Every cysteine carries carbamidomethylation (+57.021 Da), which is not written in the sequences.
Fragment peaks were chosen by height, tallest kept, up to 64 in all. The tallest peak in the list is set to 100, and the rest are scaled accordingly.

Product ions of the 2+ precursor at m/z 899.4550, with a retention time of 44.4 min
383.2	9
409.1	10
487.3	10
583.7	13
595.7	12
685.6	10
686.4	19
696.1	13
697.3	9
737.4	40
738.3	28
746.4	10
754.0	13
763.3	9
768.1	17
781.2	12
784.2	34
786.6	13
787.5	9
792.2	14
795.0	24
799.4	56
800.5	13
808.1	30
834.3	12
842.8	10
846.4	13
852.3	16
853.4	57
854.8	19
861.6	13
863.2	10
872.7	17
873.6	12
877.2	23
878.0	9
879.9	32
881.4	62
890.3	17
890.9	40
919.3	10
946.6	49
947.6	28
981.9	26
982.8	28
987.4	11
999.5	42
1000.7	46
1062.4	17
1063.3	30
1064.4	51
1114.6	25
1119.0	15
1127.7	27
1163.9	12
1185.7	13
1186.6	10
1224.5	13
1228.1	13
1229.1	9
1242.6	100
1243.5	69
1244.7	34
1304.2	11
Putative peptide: ALNEKGADFDYSAAAVR, 99%
Modified residues: none
Elemental formula: C78H120N22O27
Calculated monoisotopic mass: 1796.8693 Da
Precursor mass error: +14.5 ppm
Explained intensity: 35%
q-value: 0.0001
Neutral mass: 1796.895 Da
Annotation: 487.3 (y5+); 737.4 (y7+ +YS); 852.3 (y8+ +D); 999.5 (y9+ +F); 1114.6 (y10+ +D); 1185.7 (y11+ +A); 1242.6 (y12+ +G); 799.4 (b8+); 946.6 (b9+ +F); 1224.5 (b11+ +DY); 890.9 (prec-H2O++); 800.5 (b8+ 13C); 947.6 (b9+ 13C); 1186.6 (y11+ 13C); 1243.5 (y12+ 13C)

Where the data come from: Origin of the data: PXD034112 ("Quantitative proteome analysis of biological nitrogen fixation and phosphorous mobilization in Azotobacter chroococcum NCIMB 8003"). The sample was digested using trypsin. The mass spectrometer used was Orbitrap Fusion, with CID as the fragmentation method. Fragment tolerance: 0.5 m/z.